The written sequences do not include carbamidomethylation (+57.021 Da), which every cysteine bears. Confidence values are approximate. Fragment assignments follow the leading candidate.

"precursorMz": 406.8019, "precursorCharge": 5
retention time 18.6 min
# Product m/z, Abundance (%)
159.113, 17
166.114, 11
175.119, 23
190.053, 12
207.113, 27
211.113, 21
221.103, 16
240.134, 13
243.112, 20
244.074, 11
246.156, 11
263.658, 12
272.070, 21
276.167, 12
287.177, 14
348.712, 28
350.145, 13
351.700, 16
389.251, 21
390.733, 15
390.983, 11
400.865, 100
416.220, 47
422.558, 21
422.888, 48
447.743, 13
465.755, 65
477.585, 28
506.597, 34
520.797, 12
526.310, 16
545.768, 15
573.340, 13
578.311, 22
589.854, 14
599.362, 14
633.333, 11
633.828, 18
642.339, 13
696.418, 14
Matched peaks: 175.119: y1, 221.103: b2-CH4SO, 263.658: y4++, 276.167: y2, 350.145: b3-CH4SO, 389.251: y3, 447.743: y7-H2O++, 477.585: y11+++, 506.597: y12+++, 520.797: y8++, 526.310: y4, 578.311: y9++, 633.333: y10-H2O++, 633.828: y10-NH3++, 642.339: y10++
ID: M[Oxidation]HEVSFQDKEKEHLTR
How sure: 99%
Chemical formula: C86H136N26O29S; Calculated monoisotopic mass: 2028.9687 Da; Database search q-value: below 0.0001; Precursor neutral mass: 2028.973 Da; Stretches of unproven order: M1-V4, K9-E12

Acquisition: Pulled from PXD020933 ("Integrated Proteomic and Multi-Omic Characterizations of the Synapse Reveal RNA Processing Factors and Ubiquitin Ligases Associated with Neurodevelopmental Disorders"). Organisms in this study: Homo sapiens and Mus musculus. Sample conditions: strain: hiPSC-derived induced neurons; material: induced neurons; time: 3 weeks; extract: postsynaptic density fraction. Proteins were proteolysed with trypsin. Instrument: Q Exactive, HCD.